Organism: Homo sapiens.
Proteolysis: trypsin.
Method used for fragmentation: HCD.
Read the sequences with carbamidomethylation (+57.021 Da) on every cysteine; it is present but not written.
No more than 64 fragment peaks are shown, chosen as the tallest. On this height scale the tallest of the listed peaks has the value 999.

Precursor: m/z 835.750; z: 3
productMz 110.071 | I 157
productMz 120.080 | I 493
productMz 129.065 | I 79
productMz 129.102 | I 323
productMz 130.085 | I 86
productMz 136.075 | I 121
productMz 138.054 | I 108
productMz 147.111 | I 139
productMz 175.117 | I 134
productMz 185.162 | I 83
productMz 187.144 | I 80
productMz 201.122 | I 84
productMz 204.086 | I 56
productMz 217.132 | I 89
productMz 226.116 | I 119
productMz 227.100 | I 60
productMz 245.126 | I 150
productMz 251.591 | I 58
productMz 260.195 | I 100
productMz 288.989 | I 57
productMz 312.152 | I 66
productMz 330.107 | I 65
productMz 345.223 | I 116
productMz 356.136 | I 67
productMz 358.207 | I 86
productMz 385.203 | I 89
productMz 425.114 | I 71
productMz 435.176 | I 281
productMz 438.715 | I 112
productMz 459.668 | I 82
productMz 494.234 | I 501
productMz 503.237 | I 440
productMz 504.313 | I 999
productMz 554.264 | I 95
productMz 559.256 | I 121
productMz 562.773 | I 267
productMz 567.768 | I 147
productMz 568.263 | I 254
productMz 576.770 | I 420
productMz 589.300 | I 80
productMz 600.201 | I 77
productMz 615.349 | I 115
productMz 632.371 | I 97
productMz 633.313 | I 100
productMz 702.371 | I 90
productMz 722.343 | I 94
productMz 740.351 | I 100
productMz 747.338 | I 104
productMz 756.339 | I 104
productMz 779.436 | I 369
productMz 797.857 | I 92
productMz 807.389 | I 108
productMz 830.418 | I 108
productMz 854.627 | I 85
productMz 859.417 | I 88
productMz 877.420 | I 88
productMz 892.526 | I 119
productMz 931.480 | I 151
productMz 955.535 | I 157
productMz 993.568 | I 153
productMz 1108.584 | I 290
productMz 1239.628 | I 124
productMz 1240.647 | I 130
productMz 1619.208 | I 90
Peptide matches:
  ESTIHTAHQFLMDTIFQPFLK selected as M+1	good, 90%
Modifications: none; Chemical formula: C116H174N28O32S; Share of listed intensity explained: 64%; Organism: Homo sapiens; Observed mass: 2504.228 Da (M+1 peak)
Identified fragments: 110.071 (imm(H)), 120.080 (imm(F)), 129.102 (y1-H2O), 130.085 (y1-NH3), 147.111 (y1), 217.132 (internal-PF-CO), 226.116 (internal-QP), 245.126 (internal-PF), 260.195 (y2), 358.207 (internal-PFL), 494.234 (b9-H2O 2+), 503.237 (b9 2+), 504.313 (y4), 567.768 (b10-H2O 2+), 568.263 (b5), 576.770 (b10 2+), 615.349 (y5-NH3), 632.371 (y5), 633.313 (b11 2+), 722.343 (b7-H2O), 740.351 (b7), 747.338 (b13-H2O 2+), 756.339 (b13 2+), 779.436 (y6), 797.857 (b14-H2O 2+), 892.526 (y7), 993.568 (y8), 1108.584 (y9), 1239.628 (y10)